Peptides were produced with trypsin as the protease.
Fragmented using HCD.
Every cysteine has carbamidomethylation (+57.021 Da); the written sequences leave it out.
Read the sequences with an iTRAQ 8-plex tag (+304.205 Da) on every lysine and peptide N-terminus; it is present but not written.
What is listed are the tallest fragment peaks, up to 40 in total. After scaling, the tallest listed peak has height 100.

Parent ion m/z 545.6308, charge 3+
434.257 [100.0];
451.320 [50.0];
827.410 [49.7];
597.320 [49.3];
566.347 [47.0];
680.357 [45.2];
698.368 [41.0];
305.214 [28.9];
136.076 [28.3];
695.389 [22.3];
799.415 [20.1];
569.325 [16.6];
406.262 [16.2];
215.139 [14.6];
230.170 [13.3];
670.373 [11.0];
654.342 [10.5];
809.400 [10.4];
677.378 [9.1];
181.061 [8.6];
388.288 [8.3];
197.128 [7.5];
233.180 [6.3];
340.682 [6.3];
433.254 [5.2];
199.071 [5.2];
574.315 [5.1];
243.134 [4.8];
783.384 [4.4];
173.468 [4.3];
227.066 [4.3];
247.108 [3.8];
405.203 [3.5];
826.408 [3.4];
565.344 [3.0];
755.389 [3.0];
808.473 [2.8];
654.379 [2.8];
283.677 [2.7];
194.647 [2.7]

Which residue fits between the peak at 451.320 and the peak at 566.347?
Peak-to-peak difference 115.027; matches aspartate (D), residue mass 115.027.

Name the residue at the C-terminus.
K, lysine.

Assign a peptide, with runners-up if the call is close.
EYTELEDK
P(correct): 99%

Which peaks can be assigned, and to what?
434.257: b1
451.320: y1
827.410: b4
597.320: b2
566.347: y2
680.357: b3-18
698.368: b3
305.214: whole tag
136.076: immonium Y
695.389: y3
799.415: a4
569.325: a2
406.262: a1
215.139: EL-28 internal
670.373: a3
809.400: b4-18
677.378: y3-18
243.134: EL internal
808.473: y4
283.677: y2(2+)

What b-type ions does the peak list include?
b1, b2, b3 and b4.

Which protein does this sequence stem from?
Protein GVP36 (GVP36, P40531), residues 55 to 62.